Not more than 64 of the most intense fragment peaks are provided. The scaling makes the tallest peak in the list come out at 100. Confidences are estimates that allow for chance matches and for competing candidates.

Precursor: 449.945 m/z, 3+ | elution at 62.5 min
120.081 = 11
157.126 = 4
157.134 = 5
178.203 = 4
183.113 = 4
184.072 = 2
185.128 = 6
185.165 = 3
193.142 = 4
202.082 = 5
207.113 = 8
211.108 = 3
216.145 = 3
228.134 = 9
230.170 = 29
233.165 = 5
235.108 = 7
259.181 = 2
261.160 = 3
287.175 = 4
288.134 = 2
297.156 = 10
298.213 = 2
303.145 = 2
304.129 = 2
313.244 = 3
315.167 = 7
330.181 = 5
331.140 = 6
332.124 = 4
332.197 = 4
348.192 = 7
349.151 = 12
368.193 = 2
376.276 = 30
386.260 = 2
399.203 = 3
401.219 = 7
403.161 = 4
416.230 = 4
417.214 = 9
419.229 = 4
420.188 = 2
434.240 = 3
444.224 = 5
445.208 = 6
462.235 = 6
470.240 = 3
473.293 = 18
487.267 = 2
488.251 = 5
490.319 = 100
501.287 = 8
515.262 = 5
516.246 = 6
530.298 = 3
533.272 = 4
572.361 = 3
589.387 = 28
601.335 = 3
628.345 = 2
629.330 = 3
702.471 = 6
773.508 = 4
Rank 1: LNSFIALVNK[TMT6plex] [very strong]
Chemical formula: C60[13C]4H107N14[15N]O16
Monoisotopic mass: 1346.8125 Da
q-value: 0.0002
Species: Mus musculus
Precursor neutral mass: 1346.813 Da
Residues the ladder does not order: L1-N2
Fragment ions:
376.276: y1
490.319: y2
589.387: y3
702.471: y4
773.508: y5
228.134: b2
315.167: b3
462.235: b4
473.293: y2-NH3
572.361: y3-NH3
211.108: b2-NH3
297.156: b3-H2O
444.224: b4-H2O
445.208: b4-NH3
628.345: b6-H2O
629.330: b6-NH3
434.240: a4
157.134: int IA-CO
184.072: int NS-H2O
185.128: int IA
202.082: int NS
207.113: int SF-CO
233.165: int FI-CO
235.108: int SF
261.160: int FI
298.213: int IAL
330.181: int SFI-H2O
331.140: int NSF-H2O
332.197: int FIA
348.192: int SFI
349.151: int NSF
419.229: int SFIA
120.081: imm. F
230.170: whole tag

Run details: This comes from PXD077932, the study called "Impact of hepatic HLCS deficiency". The biological source of the sample is Mus musculus. The sample: run type: fraction series; material: liver; genotype: Hlcs floxed; time: 24 h fasted; tmt mix: eGFP-injected control and iCre-injected Hlcs liver knockout; fraction: 11. The peptides result from digestion with trypsin. Setup: Orbitrap Fusion Lumos, HCD.